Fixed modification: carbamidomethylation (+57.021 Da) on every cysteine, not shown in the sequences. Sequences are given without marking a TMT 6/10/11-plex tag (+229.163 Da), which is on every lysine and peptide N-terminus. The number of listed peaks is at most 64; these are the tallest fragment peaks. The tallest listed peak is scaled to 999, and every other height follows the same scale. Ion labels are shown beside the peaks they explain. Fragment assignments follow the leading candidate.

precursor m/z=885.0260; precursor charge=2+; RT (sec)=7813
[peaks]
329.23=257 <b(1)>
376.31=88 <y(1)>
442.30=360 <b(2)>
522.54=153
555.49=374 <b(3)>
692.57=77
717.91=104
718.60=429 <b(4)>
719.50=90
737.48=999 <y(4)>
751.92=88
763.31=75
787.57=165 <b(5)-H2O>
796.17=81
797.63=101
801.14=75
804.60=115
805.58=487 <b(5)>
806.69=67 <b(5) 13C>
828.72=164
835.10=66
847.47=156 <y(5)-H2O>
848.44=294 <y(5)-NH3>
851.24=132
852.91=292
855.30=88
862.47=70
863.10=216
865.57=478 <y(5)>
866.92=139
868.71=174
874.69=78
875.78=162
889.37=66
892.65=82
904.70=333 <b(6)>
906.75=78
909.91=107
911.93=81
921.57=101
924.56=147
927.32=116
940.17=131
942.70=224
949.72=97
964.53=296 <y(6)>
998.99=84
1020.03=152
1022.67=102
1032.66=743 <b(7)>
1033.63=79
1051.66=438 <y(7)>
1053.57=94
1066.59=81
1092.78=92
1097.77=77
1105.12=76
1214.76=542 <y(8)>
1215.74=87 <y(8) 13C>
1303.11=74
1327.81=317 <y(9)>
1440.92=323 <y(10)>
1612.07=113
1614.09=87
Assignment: VLIYSVQPYTK
Confidence: 0.90
Mods: only the fixed ones
Formula: C79[13C]8H139N15[15N]2O21
Calculated monoisotopic mass: 1768.0541 Da
Error: -9.4 ppm
Matched intensity: 60%

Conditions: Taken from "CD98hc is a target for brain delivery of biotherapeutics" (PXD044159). The sample was sourced from Homo sapiens. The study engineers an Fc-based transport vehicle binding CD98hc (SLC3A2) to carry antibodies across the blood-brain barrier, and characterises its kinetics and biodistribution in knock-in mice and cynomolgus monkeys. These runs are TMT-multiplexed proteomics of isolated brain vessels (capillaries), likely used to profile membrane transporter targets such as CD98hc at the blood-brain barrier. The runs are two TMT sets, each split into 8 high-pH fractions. The enzyme used for digestion was trypsin. The instrument was Orbitrap Fusion, and the fragmentation method was CID. Expect fragment mass errors of up to 0.5 m/z.